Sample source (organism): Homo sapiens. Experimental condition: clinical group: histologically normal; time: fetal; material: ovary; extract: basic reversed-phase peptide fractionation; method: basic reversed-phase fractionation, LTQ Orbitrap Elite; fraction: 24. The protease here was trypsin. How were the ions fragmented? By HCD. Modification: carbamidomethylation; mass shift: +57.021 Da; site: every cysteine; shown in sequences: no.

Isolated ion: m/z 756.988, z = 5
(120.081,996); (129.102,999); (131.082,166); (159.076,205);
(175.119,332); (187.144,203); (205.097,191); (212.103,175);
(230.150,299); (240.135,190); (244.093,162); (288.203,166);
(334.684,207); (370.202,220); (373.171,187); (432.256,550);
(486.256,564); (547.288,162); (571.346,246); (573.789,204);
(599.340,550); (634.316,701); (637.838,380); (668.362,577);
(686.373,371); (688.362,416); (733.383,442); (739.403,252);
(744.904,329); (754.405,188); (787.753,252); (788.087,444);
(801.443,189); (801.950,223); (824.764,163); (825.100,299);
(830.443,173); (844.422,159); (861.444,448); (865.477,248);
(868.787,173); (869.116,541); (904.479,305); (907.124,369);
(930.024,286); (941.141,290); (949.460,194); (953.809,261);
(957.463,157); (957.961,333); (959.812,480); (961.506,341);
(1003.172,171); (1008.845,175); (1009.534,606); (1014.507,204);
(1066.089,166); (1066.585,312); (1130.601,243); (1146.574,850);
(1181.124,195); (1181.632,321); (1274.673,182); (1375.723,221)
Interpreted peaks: F immonium 120.081, SA-CO internal 131.082, SA internal 159.076, y1 175.119, FG internal 205.097, a2 230.150, b2-H2O 240.135, DQ internal 244.093, b6-H2O(2+) 334.684, b7-H2O(2+) 370.202, b3 373.171, y3 432.256, b4 486.256, y4 547.288, a5 571.346, y10(2+) 573.789, b5 599.340, y5 634.316, y11(2+) 637.838, b6-H2O 668.362, b6 686.373, y12(2+) 688.362, y6 733.383, b7-H2O 739.403, y13(2+) 744.904, y20(3+) 787.753, y20(3+) 13C 788.087, y14(2+) 801.443, y14(2+) 13C 801.950, y21(3+) 830.443, y7-NH3 844.422, y7 861.444, y15(2+) 865.477, y22(3+) 868.787, b8 904.479, y23(3+) 907.124, b25(3+) 941.141, y25(3+) 959.812, b9 961.506, y26(3+) 1008.845, y17(2+) 1009.534, y18(2+) 1066.089, y18(2+) 13C 1066.585, y19(2+) 1130.601, y10 1146.574, y20(2+) 1181.124, y20(2+) 13C 1181.632, y11 1274.673, y12 1375.723
Peptide call: KEDLISAFGTDDQTEICKQILTKGEVQVSDKER
Confidence in the match: firm
Runners-up: nothing close
Modified residues: only the fixed ones
Elemental formula: C160H266N44O59S
Theoretical neutral mass: 3779.8887 Da
Matched intensity: 79%
Protein match: Ribosome maturation protein SBDS (SBDS, Q9Y3A5)
Taxon: Homo sapiens
Observed mass: 3779.904 Da
Order taken from the database: K1-D3, C17-K18, G24-E25, K31-E32